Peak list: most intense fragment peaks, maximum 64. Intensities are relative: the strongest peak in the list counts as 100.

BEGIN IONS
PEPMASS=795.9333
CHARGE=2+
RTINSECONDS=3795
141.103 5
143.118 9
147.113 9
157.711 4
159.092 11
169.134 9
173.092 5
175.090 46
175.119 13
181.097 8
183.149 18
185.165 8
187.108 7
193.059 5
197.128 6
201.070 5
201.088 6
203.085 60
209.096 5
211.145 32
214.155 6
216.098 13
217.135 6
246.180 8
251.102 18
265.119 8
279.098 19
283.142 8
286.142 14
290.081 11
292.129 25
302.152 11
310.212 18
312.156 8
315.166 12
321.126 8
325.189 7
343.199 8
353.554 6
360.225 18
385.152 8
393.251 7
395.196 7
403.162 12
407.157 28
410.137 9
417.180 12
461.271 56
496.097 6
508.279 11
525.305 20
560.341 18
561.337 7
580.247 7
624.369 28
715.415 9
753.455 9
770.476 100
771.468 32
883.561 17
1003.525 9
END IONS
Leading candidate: MAVDYQIPLVTNVK 0.99
Modifications: none
Chemical formula: C72H119N17O21S
Calculated mass: 1589.8487 Da
Error: +2.1 ppm
Share of listed intensity explained: 68%
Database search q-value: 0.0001
Stretches of unproven order: M1-A2, P8-L9
Fragment annotation: 147.113 y1 +K, 246.180 y2 +V, 360.225 y3 +N, 461.271 y4 +T, 560.341 y5 +V, 770.476 y7 +PL, 883.561 y8 +I, 203.085 b2 +MA, 302.152 b3 +V, 417.180 b4 +D, 580.247 b5 +Y, 343.199 y3-NH3, 753.455 y7-NH3, 175.090 a2, 183.149 internal IP-CO, 211.145 internal IP, 216.098 internal TN, 251.102 internal DY-CO, 279.098 internal DY, 286.142 internal AVD, 292.129 internal YQ, 310.212 internal PLV, 315.166 internal VTN, 407.157 internal DYQ, 525.305 internal PLVTN, 624.369 internal PLVTNV

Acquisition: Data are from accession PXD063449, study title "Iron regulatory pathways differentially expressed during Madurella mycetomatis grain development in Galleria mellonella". The sample comes from Madurella mycetomatis. The sample: strain: MM55; material: mycelia; treatment: iron limitation; time: 7 days; medium: iron-deplete yeast nitrogen base with glucose and glutamine, pH 6.5; extract: SDS lysate, FASP tryptic digest. The digest was prepared with trypsin. Acquisition: HCD on Q Exactive.